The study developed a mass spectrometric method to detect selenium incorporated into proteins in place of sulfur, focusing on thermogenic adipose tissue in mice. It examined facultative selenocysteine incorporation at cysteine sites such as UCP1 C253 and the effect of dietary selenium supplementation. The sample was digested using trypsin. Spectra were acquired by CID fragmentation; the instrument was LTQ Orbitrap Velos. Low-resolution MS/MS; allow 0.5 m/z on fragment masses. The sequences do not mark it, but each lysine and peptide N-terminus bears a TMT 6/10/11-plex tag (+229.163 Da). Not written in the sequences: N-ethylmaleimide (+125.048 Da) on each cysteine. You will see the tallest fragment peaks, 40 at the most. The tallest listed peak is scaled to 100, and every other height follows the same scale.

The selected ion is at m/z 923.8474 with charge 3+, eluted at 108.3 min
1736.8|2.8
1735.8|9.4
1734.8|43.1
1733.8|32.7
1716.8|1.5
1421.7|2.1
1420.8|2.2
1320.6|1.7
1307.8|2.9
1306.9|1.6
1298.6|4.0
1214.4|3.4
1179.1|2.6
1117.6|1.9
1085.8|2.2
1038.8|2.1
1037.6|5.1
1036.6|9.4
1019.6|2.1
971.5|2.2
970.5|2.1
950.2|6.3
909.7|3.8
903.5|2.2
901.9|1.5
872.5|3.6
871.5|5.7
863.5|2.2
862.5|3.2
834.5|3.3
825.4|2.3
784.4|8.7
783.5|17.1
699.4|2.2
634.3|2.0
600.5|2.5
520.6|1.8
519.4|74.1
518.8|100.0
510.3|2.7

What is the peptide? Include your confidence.
LAWVGDVFTTTPTDPRPLTSPLR (0.99)

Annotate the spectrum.
783.5 y7, 1036.6 y9, 518.8 y9++, 950.2 y17++, 1085.8 y20++, 1179.1 y21++, 600.5 b3, 699.4 b4, 871.5 b6, 970.5 b7, 1117.6 b8, 1420.8 b11, 1733.8 b14, 1019.6 y9-NH3, 784.4 y7 isotope, 872.5 b6 isotope, 1037.6 y9 isotope, 1421.7 b11 isotope, 1734.8 b14 isotope

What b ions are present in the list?
b3, b4, b6, b7, b8, b11 and b14.

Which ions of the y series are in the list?
y7, y9, y17, y20 and y21.

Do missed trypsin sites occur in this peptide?
Zero missed sites.

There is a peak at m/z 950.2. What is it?
Ion y17++ is the peak at m/z 950.2: the last 17 residues (VFTTTPTDPRPLTSPLR), charge 2+.